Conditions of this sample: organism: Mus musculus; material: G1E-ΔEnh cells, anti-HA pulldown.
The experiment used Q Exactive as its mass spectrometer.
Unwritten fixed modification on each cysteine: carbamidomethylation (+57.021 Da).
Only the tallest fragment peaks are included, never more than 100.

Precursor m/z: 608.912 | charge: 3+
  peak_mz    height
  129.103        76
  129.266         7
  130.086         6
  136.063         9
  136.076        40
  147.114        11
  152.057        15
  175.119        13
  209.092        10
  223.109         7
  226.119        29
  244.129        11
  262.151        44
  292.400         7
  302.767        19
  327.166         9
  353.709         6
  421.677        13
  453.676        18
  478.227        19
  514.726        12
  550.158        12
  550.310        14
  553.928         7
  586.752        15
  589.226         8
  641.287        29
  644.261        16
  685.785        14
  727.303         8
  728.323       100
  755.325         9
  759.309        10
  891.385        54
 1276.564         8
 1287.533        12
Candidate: DKM[+15.9949]M[+15.9949]N[+0.9840]GSHYSYSESR
Probability: 0.99
Modifications: oxidation on M3, oxidation on M4 and deamidation on N5; Calculated monoisotopic mass: 1823.7091 Da; Intensity explained: 59%; Bonds covered: 10 of 14; Order not shown by the fragments: D1-K2, G6-S7, S12-E13
Marked peaks:
175.119 → y1 +R
262.151 → y2 +S
478.227 → y4 +SE
641.287 → y5 +Y
728.323 → y6 +S
891.385 → y7 +Y
514.726 → y8 2+ +H
586.752 → y10 2+ +GS
1287.533 → y11 +N[+0.9840]
644.261 → y11 2+
244.129 → b2 +DK
226.119 → b2-H2O
327.166 → b3-CH4SO
589.226 → b5-CH4SO
136.076 → imm Y